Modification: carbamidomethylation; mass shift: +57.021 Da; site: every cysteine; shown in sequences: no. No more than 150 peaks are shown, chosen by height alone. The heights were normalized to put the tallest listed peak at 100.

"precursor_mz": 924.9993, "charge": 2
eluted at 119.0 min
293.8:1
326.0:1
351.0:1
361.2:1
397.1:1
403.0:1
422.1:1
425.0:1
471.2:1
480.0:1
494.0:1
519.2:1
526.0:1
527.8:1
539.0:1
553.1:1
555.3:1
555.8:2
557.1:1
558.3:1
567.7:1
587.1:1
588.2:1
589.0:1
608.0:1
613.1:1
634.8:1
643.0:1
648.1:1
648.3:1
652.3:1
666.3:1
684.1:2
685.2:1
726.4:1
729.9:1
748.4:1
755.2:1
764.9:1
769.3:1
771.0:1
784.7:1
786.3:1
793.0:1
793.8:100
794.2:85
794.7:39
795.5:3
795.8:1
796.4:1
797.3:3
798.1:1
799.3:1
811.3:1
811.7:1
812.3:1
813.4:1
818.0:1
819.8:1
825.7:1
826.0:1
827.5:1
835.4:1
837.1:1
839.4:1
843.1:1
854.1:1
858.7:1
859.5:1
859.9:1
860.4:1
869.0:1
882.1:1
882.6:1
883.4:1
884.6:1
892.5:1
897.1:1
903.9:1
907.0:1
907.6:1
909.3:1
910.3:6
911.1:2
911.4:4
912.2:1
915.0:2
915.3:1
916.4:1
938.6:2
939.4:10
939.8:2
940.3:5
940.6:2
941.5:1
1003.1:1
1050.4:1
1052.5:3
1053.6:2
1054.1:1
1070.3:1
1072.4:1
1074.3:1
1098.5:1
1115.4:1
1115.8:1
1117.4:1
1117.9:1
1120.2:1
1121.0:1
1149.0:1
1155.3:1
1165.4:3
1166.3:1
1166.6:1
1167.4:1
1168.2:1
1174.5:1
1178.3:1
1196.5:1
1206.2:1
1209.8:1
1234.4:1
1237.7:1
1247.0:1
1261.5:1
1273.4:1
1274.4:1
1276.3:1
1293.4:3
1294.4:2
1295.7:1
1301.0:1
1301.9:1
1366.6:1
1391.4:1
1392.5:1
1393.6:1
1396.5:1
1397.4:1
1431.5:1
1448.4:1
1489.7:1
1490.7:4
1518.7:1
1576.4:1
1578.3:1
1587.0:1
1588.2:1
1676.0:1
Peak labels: 939.4 y7, 1052.5 y8, 1165.4 y9, 1293.4 y11, 793.8 y14++, 797.3 b8, 910.3 b9, 798.1 b8 13C, 1053.6 y8 13C, 1166.3 y9 13C, 1294.4 y11 13C
Match: MMPPVGALIPIYLMFR
Est. probability: 0.90
Other contenders: none
Calculated mass: 1847.9864 Da | Bond coverage: 5 of 15 | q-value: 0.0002 | Precursor neutral mass: 1847.984 Da

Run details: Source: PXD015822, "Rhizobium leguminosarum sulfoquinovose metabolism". Sample origin: Rhizobium cf. leguminosarum. The proteins underwent trypsin digestion. The measurements used LTQ Orbitrap Elite as the mass spectrometer and CID for fragmentation. Fragment tolerance: 0.5 m/z.